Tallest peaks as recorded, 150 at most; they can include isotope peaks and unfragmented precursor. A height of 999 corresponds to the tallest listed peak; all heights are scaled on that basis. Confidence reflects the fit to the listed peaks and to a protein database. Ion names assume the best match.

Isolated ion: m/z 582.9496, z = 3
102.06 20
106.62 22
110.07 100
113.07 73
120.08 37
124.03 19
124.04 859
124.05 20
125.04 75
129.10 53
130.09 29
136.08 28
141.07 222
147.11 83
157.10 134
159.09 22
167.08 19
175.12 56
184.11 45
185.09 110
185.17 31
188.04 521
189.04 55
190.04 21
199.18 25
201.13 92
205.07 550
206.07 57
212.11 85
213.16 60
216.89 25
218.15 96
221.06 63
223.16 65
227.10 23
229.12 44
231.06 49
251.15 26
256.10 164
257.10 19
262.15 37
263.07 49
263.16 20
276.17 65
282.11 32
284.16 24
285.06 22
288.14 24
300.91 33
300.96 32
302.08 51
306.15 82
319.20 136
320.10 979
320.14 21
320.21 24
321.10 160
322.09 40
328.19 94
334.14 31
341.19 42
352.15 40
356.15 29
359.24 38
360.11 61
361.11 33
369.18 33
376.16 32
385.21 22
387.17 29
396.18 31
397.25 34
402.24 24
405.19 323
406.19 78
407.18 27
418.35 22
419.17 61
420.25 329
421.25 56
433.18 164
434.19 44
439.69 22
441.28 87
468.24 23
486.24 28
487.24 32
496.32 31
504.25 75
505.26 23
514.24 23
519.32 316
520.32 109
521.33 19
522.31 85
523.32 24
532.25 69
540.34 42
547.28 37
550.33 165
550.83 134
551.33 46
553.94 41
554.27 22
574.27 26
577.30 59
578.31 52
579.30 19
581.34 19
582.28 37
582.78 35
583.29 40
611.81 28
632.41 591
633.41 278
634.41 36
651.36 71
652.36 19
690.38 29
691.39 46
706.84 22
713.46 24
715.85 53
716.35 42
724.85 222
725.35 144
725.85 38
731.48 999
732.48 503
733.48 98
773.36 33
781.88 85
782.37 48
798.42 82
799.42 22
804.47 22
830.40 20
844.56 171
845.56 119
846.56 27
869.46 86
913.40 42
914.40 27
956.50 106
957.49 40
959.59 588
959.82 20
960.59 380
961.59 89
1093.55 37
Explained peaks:
m/z 102.06: E immonium
m/z 110.07: H immonium
m/z 120.08: F immonium
m/z 136.08: Y immonium
m/z 157.10: a_2
m/z 167.08: b_2-H2O
m/z 175.12: y_1
m/z 185.09: b_2
m/z 282.11: b_3-NH3
m/z 359.24: y_3
m/z 387.17: b_7-H2O(2+)
m/z 396.18: b_7(2+)
m/z 439.69: b_8(2+)
m/z 522.31: y_4
m/z 523.32: y_4+i
m/z 547.28: y_9(2+)
m/z 553.94: y_14(3+)
m/z 554.27: y_14(3+)+i
m/z 611.81: y_10(2+)
m/z 715.85: y_12-H2O(2+)
m/z 716.35: y_12-H2O(2+)+i
m/z 724.85: y_12(2+)
m/z 725.35: y_12(2+)+i
m/z 725.85: y_12(2+)+2i
m/z 773.36: y_13-NH3(2+)
m/z 781.88: y_13(2+)
m/z 798.42: y_6
m/z 799.42: y_6+i
m/z 830.40: y_14(2+)
m/z 869.46: y_7
m/z 956.50: y_8
m/z 957.49: y_8+i
m/z 1093.55: y_9
Putative peptide: SPNPEEHSAFEYAIR
Conf.: 90%
Modified residues: none | Chemical formula: C77H111N21O26 | Calculated monoisotopic mass: 1745.8009 Da | Mass error: +14.9 ppm | Precursor neutral mass: 1745.827 Da
Probable co-eluting peptide: GM[+15.9949]DIVIVTTAK [z=2] - y_1 147.11, b_2 205.07, y_2 218.15, y_3 319.20, b_3 320.10, y_4 420.25, y_5 519.32, b_5 532.25, y_6 632.41, y_7 731.48, y_8 844.56, y_9 959.59

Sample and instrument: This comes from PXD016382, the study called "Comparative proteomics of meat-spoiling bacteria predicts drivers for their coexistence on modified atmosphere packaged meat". Sample conditions: material: bacterial cells; medium: meat simulation medium; time: exponential growth phase. Enzyme: trypsin. Fragmentation was carried out by HCD, with Q Exactive HF-X as the instrument.